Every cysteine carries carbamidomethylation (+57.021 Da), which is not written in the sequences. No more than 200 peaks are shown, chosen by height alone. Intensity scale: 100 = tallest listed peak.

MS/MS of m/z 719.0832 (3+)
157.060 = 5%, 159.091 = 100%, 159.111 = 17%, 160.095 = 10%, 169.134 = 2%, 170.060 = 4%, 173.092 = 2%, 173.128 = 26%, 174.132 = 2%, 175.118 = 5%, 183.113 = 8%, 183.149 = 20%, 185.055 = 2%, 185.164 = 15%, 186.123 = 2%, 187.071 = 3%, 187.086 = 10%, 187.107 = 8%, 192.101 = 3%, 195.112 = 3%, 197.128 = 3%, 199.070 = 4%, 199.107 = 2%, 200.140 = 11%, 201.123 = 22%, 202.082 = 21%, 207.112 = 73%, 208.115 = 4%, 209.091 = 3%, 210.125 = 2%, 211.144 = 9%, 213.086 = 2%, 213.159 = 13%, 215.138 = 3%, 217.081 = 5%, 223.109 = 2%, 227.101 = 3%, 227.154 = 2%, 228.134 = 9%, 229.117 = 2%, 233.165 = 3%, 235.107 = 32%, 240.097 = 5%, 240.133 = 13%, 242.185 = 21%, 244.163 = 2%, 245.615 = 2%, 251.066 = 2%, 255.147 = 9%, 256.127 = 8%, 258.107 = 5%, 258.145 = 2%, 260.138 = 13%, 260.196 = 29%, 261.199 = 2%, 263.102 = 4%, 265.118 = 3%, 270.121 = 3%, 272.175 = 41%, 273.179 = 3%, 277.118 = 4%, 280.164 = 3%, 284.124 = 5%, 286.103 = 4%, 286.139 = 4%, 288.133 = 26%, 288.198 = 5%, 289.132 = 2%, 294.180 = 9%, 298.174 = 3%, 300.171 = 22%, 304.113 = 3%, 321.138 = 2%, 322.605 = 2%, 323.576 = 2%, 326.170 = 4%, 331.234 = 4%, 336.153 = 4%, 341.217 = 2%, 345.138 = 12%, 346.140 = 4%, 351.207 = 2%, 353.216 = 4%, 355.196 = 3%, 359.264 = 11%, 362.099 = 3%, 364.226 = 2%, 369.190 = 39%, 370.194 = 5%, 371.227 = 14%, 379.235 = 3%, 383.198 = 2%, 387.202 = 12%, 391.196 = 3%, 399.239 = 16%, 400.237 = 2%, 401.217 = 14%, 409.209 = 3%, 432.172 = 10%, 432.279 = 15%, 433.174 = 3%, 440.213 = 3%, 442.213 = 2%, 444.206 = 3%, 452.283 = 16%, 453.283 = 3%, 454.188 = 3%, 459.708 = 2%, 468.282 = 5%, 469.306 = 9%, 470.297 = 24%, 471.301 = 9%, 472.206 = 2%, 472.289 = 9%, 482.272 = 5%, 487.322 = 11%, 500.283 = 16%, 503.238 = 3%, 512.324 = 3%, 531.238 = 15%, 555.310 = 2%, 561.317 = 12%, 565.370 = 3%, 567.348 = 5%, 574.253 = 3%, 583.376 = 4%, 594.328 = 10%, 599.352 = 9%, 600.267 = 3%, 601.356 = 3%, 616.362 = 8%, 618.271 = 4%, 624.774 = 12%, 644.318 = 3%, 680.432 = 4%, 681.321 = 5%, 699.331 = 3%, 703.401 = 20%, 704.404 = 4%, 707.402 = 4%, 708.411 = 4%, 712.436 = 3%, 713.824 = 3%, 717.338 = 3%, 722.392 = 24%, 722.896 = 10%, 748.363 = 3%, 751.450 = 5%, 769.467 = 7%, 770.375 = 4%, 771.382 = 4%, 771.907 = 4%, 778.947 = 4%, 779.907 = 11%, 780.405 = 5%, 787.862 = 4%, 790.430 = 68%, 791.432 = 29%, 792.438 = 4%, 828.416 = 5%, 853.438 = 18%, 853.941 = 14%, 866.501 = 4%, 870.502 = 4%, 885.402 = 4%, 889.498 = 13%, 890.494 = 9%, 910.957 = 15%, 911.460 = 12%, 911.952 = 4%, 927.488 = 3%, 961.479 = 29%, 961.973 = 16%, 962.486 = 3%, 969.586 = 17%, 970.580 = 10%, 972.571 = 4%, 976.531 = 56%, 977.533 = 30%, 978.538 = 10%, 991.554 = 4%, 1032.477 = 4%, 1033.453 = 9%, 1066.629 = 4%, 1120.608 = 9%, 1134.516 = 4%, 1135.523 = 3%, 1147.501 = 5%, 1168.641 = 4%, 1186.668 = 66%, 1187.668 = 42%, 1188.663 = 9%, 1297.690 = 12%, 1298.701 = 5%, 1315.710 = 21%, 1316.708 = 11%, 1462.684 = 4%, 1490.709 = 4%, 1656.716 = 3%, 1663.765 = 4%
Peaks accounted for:
260.196 → y2+ +LK
359.264 → y3+ +V
487.322 → y4+ +Q
244.163 → y4++
616.362 → y5+ +E
703.401 → y6+ +S
790.430 → y7+ +S
889.498 → y8+ +V
976.531 → y9+ +S
1186.668 → y11+ +PI
1315.710 → y12+ +E
778.947 → y14++ +LK
201.123 → b2+ +VT
387.202 → b3+ +W
500.283 → b4+ +I
599.352 → b5+ +V
712.436 → b6+ +L
969.586 → b8+ +KE
1066.629 → b9+ +P
242.185 → y2-H2O+
470.297 → y4-NH3+
300.171 → y5-NH3++
1168.641 → y11-H2O+
1297.690 → y12-H2O+
183.113 → b2-H2O+
369.190 → b3-H2O+
482.272 → b4-H2O+
173.128 → a2+
472.289 → a4+
159.111 → SV-CO internal
183.149 → PI-CO internal
185.164 → IV-CO internal
187.107 → SV internal
199.070 → SE-H2O internal
199.107 → EP-CO internal
200.140 → QV-CO internal
209.091 → EP-H2O internal
211.144 → PI internal
213.159 → IV internal
217.081 → SE internal
227.101 → EP internal
228.134 → QV internal
240.097 → EQ-H2O internal
240.133 → KE-H2O internal
258.107 → EQ internal
258.145 → KE internal
260.138 → TW-CO internal
270.121 → TW-H2O internal
280.164 → PIS-H2O internal
286.103 → SSE-H2O internal
288.133 → TW internal
298.174 → PIS internal
304.113 → SSE internal
341.217 → QVL internal
345.138 → SEQ internal
353.216 → LKE-H2O internal
355.196 → KEP internal
371.227 → LKE internal
399.239 → WIV internal
401.217 → TWI internal
432.172 → SSEQ internal
444.206 → SEQV internal
468.282 → LKEP internal
512.324 → WIVL internal
159.091 → imm W
160.095 → imm W 13C
174.132 → a2+ 13C
261.199 → y2+ 13C
346.140 → SEQ internal 13C
370.194 → b3-H2O+ 13C
433.174 → SSEQ internal 13C
471.301 → y4-NH3+ 13C
704.404 → y6+ 13C
791.432 → y7+ 13C
792.438 → y7+ 13C2
890.494 → y8+ 13C
977.533 → y9+ 13C
978.538 → y9+ 13C2
1187.668 → y11+ 13C
1188.663 → y11+ 13C2
1298.701 → y12-H2O+ 13C
1316.708 → y12+ 13C
Match: VTWIVLKEPISVSSEQVLK (confidence 99%)
PTMs: none | Monoisotopic mass: 2154.2300 Da | Precursor mass error: -1.0 ppm | Share of listed intensity explained: 60% | Bonds covered: 16 of 18 | Measured neutral mass: 2154.228 Da

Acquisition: The sample originates from Homo sapiens. Conditions of this sample: material: colon mucosa biopsy; clinical group: rheumatoid arthritis, gastrointestinal healthy; method: label-free LC-MS/MS, Q Exactive Plus, positive DDA. The method of fragmentation was HCD.